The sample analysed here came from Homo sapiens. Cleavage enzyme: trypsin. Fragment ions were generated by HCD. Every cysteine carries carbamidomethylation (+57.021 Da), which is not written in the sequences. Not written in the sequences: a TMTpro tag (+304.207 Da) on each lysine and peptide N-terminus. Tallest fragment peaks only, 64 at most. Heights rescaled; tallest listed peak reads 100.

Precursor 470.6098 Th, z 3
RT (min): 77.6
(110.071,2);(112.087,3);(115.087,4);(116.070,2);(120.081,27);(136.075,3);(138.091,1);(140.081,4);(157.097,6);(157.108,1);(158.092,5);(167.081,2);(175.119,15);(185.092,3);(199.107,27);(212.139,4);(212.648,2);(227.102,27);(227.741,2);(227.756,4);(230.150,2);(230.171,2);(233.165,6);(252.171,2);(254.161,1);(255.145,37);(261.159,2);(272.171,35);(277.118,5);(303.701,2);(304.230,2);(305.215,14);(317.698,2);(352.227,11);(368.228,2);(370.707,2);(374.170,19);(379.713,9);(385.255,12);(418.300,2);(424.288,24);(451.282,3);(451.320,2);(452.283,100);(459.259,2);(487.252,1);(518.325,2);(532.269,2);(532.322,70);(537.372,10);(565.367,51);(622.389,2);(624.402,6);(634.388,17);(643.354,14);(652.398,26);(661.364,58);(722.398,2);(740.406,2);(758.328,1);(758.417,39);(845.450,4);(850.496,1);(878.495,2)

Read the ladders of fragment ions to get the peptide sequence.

The neutral mass calculated from the precursor m/z 470.6098 and charge 3+ is 1408.808 Da.

Starting from water plus a proton (19.018), the y series reads from the C-terminus:
y1 175.119: +156.101 = R
y2 272.171: +97.052 = P
y3 385.255: +113.084 = L/I
y4 532.322: +147.067 = F
y5 661.364: +129.042 = E
y6 758.417: +97.053 = P
y7 845.450: +87.033 = S
The gap from the last y ion to the whole peptide (MH+) is 564.36, which corresponds to a gap that could be F + L/I, after taking off the terminal +304.21

Starting from a proton (1.007), the b series reads from the N-terminus:
b1 452.283: +451.276 = F with the terminal +304.21
b2 565.367: +113.084 = L/I
b3 652.398: +87.031 = S
b5 878.495: +226.097 = a gap that could be E + P

The matched peptide reads FLSPEFIPR and has a calculated mass of 1408.804 Da. These steps cannot tell L from I.

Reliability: 0.99
What each peak is:
175.119 → y1+
272.171 → y2+
385.255 → y3+
532.322 → y4+
661.364 → y5+
758.417 → y6+
379.713 → y6++
845.450 → y7+
452.283 → b1+
565.367 → b2+
652.398 → b3+
878.495 → b5+
157.108 → y1-H2O+
158.092 → y1-NH3+
254.161 → y2-H2O+
255.145 → y2-NH3+
368.228 → y3-NH3+
643.354 → y5-H2O+
740.406 → y6-H2O+
370.707 → y6-H2O++
634.388 → b3-H2O+
424.288 → a1+
537.372 → a2+
624.402 → a3+
850.496 → a5+
157.097 → int. SP-CO
167.081 → int. SP-H2O
185.092 → int. SP
199.107 → int. PE-CO
227.102 → int. PE
233.165 → int. FI-CO
261.159 → int. FI
277.118 → int. EF
374.170 → int. PEF
487.252 → int. PEFI
112.087 → Imm-R-NH3
120.081 → Imm-F
305.215 → intact tag